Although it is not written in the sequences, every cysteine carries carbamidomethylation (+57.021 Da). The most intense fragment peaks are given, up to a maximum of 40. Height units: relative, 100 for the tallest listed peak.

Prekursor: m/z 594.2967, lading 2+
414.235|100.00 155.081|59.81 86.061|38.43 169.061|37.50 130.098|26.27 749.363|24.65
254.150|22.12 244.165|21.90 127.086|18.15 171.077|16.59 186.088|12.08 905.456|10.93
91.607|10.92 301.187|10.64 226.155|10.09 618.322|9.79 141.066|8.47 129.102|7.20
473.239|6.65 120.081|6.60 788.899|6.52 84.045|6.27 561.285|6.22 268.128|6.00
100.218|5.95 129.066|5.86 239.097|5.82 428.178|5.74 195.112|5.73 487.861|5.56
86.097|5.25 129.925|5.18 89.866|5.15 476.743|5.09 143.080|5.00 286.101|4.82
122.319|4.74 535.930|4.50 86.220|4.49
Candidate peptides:
1. GQPGVMGFP(ox)GPK	90%
Modified residues: oxidation on P9 | Molecular formula: C53H82N14O15S | Monoisotopic mass: 1186.5805 Da | Intensity explained: 68% | Cleavages seen: 7 of 11 | Order not shown by the fragments: G1-Q2, G4-V5, G7-F8, P11-K12
Peaks accounted for: 414.235 y4, 155.081 internal PG, 169.061 b2-NH3, 749.363 y7, 254.150 internal PGV, 244.165 y2, 127.086 internal PG-CO, 171.077 internal P(ox)G, 186.088 b2, 905.456 y9, 301.187 y3, 226.155 y2-H2O, 618.322 y6, 129.102 y1-H2O, 120.081 Imm-F, 84.045 Imm-Q-NH3, 268.128 internal P(ox)GP, 143.080 internal P(ox)G-CO

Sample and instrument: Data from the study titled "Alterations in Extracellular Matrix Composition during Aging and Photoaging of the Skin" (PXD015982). The sample material stems from Homo sapiens. The sample: material: skin, inner arm (sun-protected); extract: insoluble ECM fraction (CNBr digest). The digest was prepared with trypsin. Instrument used: LTQ Orbitrap Velos. Fragmentation used: HCD.